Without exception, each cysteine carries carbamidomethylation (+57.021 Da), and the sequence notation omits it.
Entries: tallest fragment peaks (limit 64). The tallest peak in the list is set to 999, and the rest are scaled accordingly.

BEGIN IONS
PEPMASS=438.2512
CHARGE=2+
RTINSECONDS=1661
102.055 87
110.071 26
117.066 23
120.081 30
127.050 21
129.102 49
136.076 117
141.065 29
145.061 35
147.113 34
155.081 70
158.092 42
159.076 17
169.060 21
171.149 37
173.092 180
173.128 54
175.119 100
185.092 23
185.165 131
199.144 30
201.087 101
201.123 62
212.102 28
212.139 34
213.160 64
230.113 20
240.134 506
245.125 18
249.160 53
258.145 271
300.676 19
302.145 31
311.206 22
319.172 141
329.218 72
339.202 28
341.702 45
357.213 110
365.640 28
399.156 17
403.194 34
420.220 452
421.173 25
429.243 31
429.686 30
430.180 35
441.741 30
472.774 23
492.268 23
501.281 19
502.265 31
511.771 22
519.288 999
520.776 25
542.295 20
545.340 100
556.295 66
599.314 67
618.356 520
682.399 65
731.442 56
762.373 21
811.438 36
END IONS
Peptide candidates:
#1 GSLVVTGSR [very strong, 99%]
PTMs: none | Molecular formula: C36H66N12O13 | Monoisotopic mass: 874.4872 Da | Mass error: +0.7 ppm | Explained intensity: 72% | Bond coverage: 6 of 8 | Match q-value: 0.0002 | Species: Marchantia polymorpha | Measured neutral mass: 874.488 Da | Order taken from the database: G1-S2, G7-S8
Fragment ions: 175.12: y1 | 319.17: y3 | 420.22: y4 | 519.29: y5 | 618.36: y6 | 731.44: y7 | 145.06: b2 | 258.15: b3 | 357.21: b4 | 158.09: y1-NH3 | 245.13: y2-NH3 | 302.15: y3-NH3 | 403.19: y4-NH3 | 501.28: y5-H2O | 502.27: y5-NH3 | 300.68: y6-H2O^2+ | 127.05: b2-H2O | 240.13: b3-H2O | 339.20: b4-H2O | 117.07: a2 | 329.22: a4 | 429.24: precursor-H2O^2+ | 141.07: int(TG-H2O) | 159.08: int(TG) | 171.15: int(VV-CO) | 173.13: int(SL-CO) | 185.17: int(LV-CO) | 199.14: int(VV) | 201.12: int(SL) | 213.16: int(LV)

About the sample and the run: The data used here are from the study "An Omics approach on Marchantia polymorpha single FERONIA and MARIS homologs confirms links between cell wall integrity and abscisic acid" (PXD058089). The sample is from Marchantia polymorpha. Digestion enzyme: trypsin. MS instrument: Q Exactive Plus | fragmentation: HCD.